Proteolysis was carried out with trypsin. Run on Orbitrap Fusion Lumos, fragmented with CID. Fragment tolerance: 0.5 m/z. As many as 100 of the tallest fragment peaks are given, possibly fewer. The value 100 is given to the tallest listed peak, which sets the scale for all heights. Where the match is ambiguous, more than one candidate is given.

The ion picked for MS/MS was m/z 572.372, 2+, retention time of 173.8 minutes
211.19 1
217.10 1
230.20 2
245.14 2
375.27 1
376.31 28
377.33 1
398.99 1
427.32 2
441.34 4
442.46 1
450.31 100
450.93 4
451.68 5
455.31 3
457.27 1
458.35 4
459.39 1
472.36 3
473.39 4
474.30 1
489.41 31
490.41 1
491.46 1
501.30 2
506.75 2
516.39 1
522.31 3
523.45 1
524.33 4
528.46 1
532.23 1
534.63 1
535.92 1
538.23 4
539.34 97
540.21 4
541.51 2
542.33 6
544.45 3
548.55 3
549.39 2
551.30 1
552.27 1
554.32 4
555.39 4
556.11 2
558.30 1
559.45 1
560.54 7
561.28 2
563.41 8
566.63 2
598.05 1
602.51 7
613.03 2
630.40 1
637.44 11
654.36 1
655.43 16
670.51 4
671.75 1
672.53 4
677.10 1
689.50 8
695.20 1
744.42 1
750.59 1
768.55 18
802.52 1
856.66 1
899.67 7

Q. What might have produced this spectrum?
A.
- MLPLSLLK[+229.1629], 99%

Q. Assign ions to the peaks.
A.
y6++ 450.31
y2 489.41
y1 376.31
b7 768.55
b6 655.43
b6-H2O 637.44
prec-H2O++ 563.41
y4 689.50
y6 899.67
y3 602.51
b5 542.33
y4-NH3 672.53
b5-H2O 524.33
y2-NH3 472.36
b4 455.31
y2 13C 490.41
y1 13C 377.33

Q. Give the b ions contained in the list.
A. b4, b5, b6 and b7.

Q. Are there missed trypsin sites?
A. The peptide contains none.